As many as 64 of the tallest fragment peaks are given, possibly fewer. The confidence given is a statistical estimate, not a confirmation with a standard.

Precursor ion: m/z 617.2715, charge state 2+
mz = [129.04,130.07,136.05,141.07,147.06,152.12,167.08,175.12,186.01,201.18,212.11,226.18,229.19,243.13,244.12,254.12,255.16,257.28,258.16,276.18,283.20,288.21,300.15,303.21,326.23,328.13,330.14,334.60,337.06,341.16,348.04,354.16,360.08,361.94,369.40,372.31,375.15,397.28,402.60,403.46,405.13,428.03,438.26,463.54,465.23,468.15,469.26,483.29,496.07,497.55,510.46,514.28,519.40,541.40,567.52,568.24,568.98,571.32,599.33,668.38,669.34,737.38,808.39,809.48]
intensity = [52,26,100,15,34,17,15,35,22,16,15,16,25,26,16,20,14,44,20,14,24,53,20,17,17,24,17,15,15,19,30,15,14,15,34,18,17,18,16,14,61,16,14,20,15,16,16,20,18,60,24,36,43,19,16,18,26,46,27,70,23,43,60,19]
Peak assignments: 175.12 (y1), 303.21 (y3), 360.08 (y4), 514.28 (y6), 571.32 (y7), 668.38 (y8), 257.28 (b4), 328.13 (b5), 737.38 (y9-H3PO4), 369.40 (y9-H3PO4²⁺), 808.39 (y10-H3PO4), 497.55 (y13-H3PO4²⁺), 468.15 (b7-H3PO4), 300.15 (a5), 229.19 (a4 or y2-NH3), 669.34 (y8 isotope), 809.48 (y10-H3PO4 isotope)
Putative peptide: AAGGAAS(ph)PGPGGGAR, probability 99%
Mods: phosphorylation on S7
Formula: C46H77N18O20P
Calculated mass: 1232.5299 Da
Mass error: -1.2 ppm
Share of listed intensity explained: 35%
Cleavages seen: 8 of 14
Protein: OTU domain-containing protein 7A (Otud7a, Q8R554)
Species: Mus musculus
Order not shown by the fragments: A1-G4, A6-S7, P10-G11, G13-A14

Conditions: Organism(s): Mus musculus. Data were collected on Orbitrap Fusion Lumos. Expect fragment mass errors of up to 0.5 m/z.